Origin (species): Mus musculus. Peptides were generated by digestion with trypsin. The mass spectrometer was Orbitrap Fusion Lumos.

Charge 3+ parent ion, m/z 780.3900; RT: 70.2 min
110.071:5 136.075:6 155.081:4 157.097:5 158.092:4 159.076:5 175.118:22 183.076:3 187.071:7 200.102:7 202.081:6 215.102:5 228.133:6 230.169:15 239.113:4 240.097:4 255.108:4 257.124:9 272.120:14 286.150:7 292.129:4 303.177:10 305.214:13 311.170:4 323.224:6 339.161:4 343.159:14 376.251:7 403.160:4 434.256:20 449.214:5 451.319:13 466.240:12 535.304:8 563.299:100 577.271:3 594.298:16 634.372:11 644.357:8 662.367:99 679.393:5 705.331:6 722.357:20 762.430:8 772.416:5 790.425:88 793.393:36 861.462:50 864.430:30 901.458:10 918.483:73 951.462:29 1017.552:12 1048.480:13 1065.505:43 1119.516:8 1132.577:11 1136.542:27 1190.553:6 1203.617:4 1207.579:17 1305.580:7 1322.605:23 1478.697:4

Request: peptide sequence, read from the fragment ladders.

Precursor m/z 780.3900, charge 3+, neutral mass 2338.148 Da.

y ladder (C-terminus first), start = water + proton (19.018):
y1 175.118: +156.100 = R
y2 303.177: +128.059 = Q
y3 466.240: +163.063 = Y
y4 594.298: +128.058 = Q
y5 722.357: +128.059 = Q
y6 793.393: +71.036 = A
y7 864.430: +71.037 = A
y8 951.462: +87.032 = S
y9 1065.505: +114.043 = N
y10 1136.542: +71.037 = A
y11 1207.579: +71.037 = A
y12 1322.605: +115.026 = D
y? 1478.697: +156.092 = a gap (could be R, or G + V, in either order)
From the last y ion to the intact peptide (MH+): 860.46 = a gap that this step does not resolve

Stepping through the b ions from the N-terminus, beginning from a proton (1.007):
b1 434.256: +433.249 = E with the terminal +304.21
b2 563.299: +129.043 = E
b3 662.367: +99.068 = V
b4 790.425: +128.058 = Q
b5 861.462: +71.037 = A
b6 918.483: +57.021 = G
b7 1017.552: +99.069 = V
b8 1132.577: +115.025 = D
b9 1203.617: +71.040 = A

Match: [+304.2071]-EEVQAGVDAANSAAQQYQR, calculated mass 2338.147 Da.

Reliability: very strong
Assignments: 175.118 -> y1; 303.177 -> y2; 466.240 -> y3; 594.298 -> y4; 722.357 -> y5; 793.393 -> y6; 864.430 -> y7; 951.462 -> y8; 1065.505 -> y9; 1136.542 -> y10; 1207.579 -> y11; 1322.605 -> y12; 1478.697 -> y14; 434.256 -> b1; 563.299 -> b2; 662.367 -> b3; 790.425 -> b4; 861.462 -> b5; 918.483 -> b6; 1017.552 -> b7; 1132.577 -> b8; 1203.617 -> b9; 158.092 -> y1-NH3; 286.150 -> y2-NH3; 449.214 -> y3-NH3; 577.271 -> y4-NH3; 705.331 -> y5-NH3; 1048.480 -> y9-NH3; 1119.516 -> y10-NH3; 1190.553 -> y11-NH3; 1305.580 -> y12-NH3; 644.357 -> b3-H2O; 772.416 -> b4-H2O; 901.458 -> b6-NH3; 535.304 -> a2; 634.372 -> a3; 762.430 -> a4; 157.097 -> internal GV; 159.076 -> internal SA; 187.071 -> internal DA; 200.102 -> internal QA; 202.081 -> internal NS; 215.102 -> internal VD; 228.133 -> internal VQ; 257.124 -> internal QQ; 292.129 -> internal QY; 343.159 -> internal AGVD; 136.075 -> Imm-Y; 305.214 -> tag ion